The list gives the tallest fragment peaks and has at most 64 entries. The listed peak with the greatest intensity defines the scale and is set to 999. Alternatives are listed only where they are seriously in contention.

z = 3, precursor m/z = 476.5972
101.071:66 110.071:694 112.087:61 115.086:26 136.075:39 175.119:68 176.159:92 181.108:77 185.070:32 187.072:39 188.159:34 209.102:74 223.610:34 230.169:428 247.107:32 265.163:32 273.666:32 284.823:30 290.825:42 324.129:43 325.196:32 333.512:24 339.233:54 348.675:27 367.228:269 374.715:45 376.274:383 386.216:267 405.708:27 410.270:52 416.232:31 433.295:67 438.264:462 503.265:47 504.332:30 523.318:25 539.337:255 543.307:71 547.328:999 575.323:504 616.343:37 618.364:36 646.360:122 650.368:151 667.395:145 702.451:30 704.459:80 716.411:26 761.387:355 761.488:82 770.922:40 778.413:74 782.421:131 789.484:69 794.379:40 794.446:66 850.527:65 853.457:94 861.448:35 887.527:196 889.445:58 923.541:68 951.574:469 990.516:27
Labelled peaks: 376.274: y1+, 539.337: y2+, 667.395: y3+, 782.421: y4+, 853.457: y5+, 990.516: y6+, 367.228: b1+, 438.264: b2+, 575.323: b3+, 646.360: b4+, 761.387: b5+, 889.445: b6+, 650.368: y3-NH3+, 339.233: a1+, 410.270: a2+, 547.328: a3+, 618.364: a4+, 861.448: a6+, 181.108: internal AH-CO, 187.072: internal AD, 209.102: internal AH, 324.129: internal HAD, 101.071: Imm-Q, 110.071: Imm-H, 136.075: Imm-Y, 230.169: cleaved tag
Suggested sequence: (tmt)-HAHADQYK(tmt) [confident, 99%]
Calculated mass: 1426.7723 Da; Precursor error: -1.8 ppm; Bond coverage: 7 of 7; From protein: Isocitrate dehydrogenase [NADP] (NEMVEDRAFT_v1g185113, A7S378); Observed mass: 1426.770 Da

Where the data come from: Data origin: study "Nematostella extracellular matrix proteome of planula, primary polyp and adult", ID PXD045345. The sample analysed here came from Nematostella vectensis. The sample: material: decellularized mesoglea (extracellular matrix). Protease used: trypsin. MS used: Q Exactive.